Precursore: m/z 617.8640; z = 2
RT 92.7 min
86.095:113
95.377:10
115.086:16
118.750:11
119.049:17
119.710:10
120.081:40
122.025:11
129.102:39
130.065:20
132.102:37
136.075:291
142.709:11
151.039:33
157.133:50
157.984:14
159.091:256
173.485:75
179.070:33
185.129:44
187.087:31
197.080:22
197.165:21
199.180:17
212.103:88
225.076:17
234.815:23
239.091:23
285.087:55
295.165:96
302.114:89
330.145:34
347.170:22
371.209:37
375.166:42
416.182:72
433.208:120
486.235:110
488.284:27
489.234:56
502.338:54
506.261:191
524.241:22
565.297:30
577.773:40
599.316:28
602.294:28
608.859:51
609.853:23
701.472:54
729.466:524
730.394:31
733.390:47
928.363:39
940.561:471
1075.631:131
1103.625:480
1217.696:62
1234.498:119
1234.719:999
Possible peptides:
#1 KLFIGGLPNYL - very likely
Modified residues: none
Molecular formula: C61H95N13O14
Precursor mass error: +1.1 ppm
Share of listed intensity explained: 68%
Cleavages seen: 4 of 10
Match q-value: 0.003
From protein: Splicing factor U2AF 65 kDa subunit (U2AF2, P26368)
Residues: 260-270
Species: Homo sapiens
Precursor neutral mass: 1233.713 Da
Order taken from the database: K1-I4, G5-L7, P8-N9
Peak labels: 86.095 imm L/I; 120.081 imm F; 132.102 y1; 136.075 imm Y; 212.103 int PN; 295.165 y2; 375.166 int PNY; 489.234 y4-NH3; 502.338 b4; 506.261 y4; 608.859 p-H2O²⁺; 701.472 a7; 729.466 b7; 733.390 y7; 940.561 b9; 1075.631 a10; 1103.625 b10; 1234.719 p

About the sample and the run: Source species: Homo sapiens. The study characterises the HLA class I immunopeptidome of an Ewing sarcoma cell line expressing HLA-A*02:01 to find presented epitopes of the tumour-associated antigen LOXHD1. Cells were analysed before and after interferon gamma exposure, and the eluted peptides were fractionated into pools before LC-MS. Sample details: run type: fraction series; strain: SK-N-MC expressing HLA-A*02:01; material: cells; health: Ewing sarcoma; treatment: untreated; extract: HLA class I peptides (bb7.2 immunoprecipitation); fraction: 10. No protease was added before measurement. The instrument used was Orbitrap Fusion.